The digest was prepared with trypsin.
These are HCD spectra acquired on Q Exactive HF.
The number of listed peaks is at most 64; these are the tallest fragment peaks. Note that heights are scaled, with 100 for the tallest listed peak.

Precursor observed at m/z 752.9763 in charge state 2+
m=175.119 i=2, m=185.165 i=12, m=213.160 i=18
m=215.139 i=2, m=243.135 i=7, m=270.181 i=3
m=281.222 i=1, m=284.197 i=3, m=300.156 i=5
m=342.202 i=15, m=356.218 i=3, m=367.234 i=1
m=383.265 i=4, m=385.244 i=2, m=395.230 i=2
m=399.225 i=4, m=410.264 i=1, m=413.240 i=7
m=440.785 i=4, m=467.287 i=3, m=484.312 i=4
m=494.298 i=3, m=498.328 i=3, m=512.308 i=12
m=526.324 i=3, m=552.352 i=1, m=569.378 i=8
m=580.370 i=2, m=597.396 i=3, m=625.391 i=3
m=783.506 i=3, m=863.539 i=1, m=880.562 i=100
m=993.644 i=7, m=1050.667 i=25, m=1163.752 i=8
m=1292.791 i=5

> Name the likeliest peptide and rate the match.
VLELGLPTLPIAIR, 0.99

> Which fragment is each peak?
175.119 y1, 185.165 a2, 213.160 b2, 215.139 int(TL), 243.135 int(LE), 284.197 int(LGL), 300.156 int(ELG), 342.202 b3, 356.218 int(LEL), 413.240 int(LELG), 440.785 y8^2+, 484.312 a5, 494.298 b5-18, 512.308 b5, 552.352 y5-17, 569.378 y5, 597.396 a6, 625.391 b6, 783.506 y7, 863.539 y8-17, 880.562 y8, 993.644 y9, 1050.667 y10, 1163.752 y11, 1292.791 y12

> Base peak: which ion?
The identity of the m/z 880.562 peak is y8: the last 8 residues (PTLPIAIR), charge 1+.

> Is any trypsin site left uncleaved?
It has none.

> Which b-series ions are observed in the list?
b2, b3, b5 and b6.

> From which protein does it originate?
N(1)-aminopropylagmatine ureohydrolase (speB1, P72703), residues 168 to 181.